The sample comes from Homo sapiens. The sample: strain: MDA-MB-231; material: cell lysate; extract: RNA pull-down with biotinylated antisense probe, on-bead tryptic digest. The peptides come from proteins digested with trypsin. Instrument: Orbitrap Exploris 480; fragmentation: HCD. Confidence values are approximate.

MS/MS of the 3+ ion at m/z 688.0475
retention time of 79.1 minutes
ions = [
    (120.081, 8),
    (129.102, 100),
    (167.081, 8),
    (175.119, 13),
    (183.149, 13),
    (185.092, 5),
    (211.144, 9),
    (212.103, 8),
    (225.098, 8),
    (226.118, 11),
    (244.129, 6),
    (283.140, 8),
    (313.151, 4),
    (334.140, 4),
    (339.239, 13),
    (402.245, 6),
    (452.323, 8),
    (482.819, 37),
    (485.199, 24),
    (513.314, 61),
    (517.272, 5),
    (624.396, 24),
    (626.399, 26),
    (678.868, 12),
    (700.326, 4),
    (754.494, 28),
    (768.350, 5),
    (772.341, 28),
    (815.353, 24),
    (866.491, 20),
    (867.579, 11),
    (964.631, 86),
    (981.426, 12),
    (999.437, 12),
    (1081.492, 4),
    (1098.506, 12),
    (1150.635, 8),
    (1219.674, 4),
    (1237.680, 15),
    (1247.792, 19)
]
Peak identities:
m/z 167.081: PS-H2O internal
m/z 175.119: y1+
m/z 183.149: PL-CO internal
m/z 185.092: PS internal
m/z 211.144: PL internal
m/z 212.103: PN internal
m/z 244.129: DK internal
m/z 283.140: PNA internal
m/z 313.151: b3-H2O+
m/z 339.239: PLK internal
m/z 452.323: PLKI internal
m/z 482.819: y8++
m/z 485.199: PNASD internal
m/z 513.314: y4+
m/z 624.396: y11++
m/z 626.399: y5+
m/z 700.326: b7+
m/z 754.494: y6+
m/z 815.353: b8+
m/z 866.491: y16++
m/z 867.579: y7+
m/z 964.631: y8+
m/z 981.426: b10-H2O+
m/z 999.437: b10+
m/z 1098.506: b11+
m/z 1247.792: y11+
Match: SDKPNASDPSVPLKIPLQR (prob. 0.99)
Mods: none; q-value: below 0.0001; Order not fixed by the main ion series: S1-K3, P4-S7, P9-S10, P16-Q18